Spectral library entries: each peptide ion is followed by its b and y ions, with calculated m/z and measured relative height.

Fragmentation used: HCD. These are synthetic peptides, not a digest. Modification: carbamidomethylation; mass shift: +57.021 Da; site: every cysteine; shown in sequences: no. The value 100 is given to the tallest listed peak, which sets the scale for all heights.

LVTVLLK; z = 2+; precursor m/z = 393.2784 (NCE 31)
<peaks>
147.113 / 16 <y1>
213.160 / 27 <b2>
260.197 / 31 <y2>
314.207 / 44 <b3>
373.281 / 27 <y3>
413.276 / 6 <b4>
472.349 / 9 <y4>
573.397 / 100 <y5>
672.465 / 30 <y6>
</peaks>

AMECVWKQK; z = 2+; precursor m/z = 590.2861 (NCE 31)
<peaks>
147.113 / 58 <y1>
203.085 / 48 <b2>
275.171 / 28 <y2>
403.266 / 41 <y3>
424.726 / 10 <y6(2+)>
489.247 / 45 <y7(2+)>
554.768 / 60 <y8(2+)>
589.346 / 54 <y4>
591.227 / 12 <b5>
688.414 / 32 <y5>
848.445 / 63 <y6>
977.487 / 100 <y7>
</peaks>

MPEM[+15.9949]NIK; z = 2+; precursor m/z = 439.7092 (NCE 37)
<peaks>
147.113 / 67 <y1>
229.101 / 5 <b2>
260.197 / 27 <y2>
358.143 / 11 <b3>
374.189 / 100 <y6(2+)>
374.240 / 51 <y3>
505.179 / 2 <b4>
521.275 / 54 <y4>
619.221 / 1 <b5>
650.318 / 92 <y5>
747.371 / 70 <y6>
</peaks>

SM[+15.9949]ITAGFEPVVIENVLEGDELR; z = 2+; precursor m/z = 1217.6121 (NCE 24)
<peaks>
175.119 / 7 <y1>
235.075 / 19 <b2>
288.203 / 5 <y2>
348.159 / 13 <b3>
417.246 / 8 <y3>
449.206 / 18 <b4>
520.244 / 17 <b5>
532.273 / 3 <y4>
577.265 / 14 <b6>
589.294 / 28 <y5>
718.337 / 19 <y6>
724.333 / 32 <b7>
791.428 / 4 <y14(2+)>
831.421 / 23 <y7>
853.376 / 59 <b8>
855.949 / 1 <y15(2+)>
930.489 / 5 <y8>
950.429 / 1 <b9>
957.994 / 2 <y17(2+)>
993.513 / 4 <y18(2+)>
1044.036 / 8 <y19(2+)>
1044.532 / 26 <y9>
1049.497 / 10 <b10>
1100.578 / 6 <y20(2+)>
1148.566 / 15 <b11>
1173.575 / 29 <y10>
1261.650 / 8 <b12>
1286.659 / 37 <y11>
1385.727 / 20 <y12>
1390.692 / 3 <b13>
1484.796 / 3 <y13>
1504.735 / 2 <b14>
1581.848 / 100 <y14>
1603.804 / 4 <b15>
1710.891 / 29 <y15>
1716.888 / 2 <b16>
1845.930 / 3 <b17>
1857.959 / 8 <y16>
1914.981 / 21 <y17>
1986.018 / 7 <y18>
</peaks>

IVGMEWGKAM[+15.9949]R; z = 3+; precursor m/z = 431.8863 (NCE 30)
<peaks>
175.119 / 65 <y1>
213.160 / 20 <b2>
382.697 / 25 <y6(2+)>
393.191 / 16 <y3>
447.219 / 17 <y7(2+)>
512.739 / 5 <y8(2+)>
521.286 / 6 <y4>
530.264 / 100 <b5>
541.250 / 97 <y9(2+)>
578.308 / 72 <y5>
590.784 / 29 <y10(2+)>
764.387 / 37 <y6>
893.430 / 22 <y7>
</peaks>

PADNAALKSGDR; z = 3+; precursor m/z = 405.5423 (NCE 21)
<peaks>
169.097 / 11 <b2>
175.119 / 12 <y1>
281.651 / 7 <y5(2+)>
338.193 / 13 <y6(2+)>
434.199 / 40 <y4>
466.251 / 13 <y9(2+)>
523.765 / 60 <y10(2+)>
540.241 / 19 <b6>
559.283 / 100 <y11(2+)>
562.294 / 9 <y5>
653.325 / 13 <b7>
675.378 / 9 <y6>
</peaks>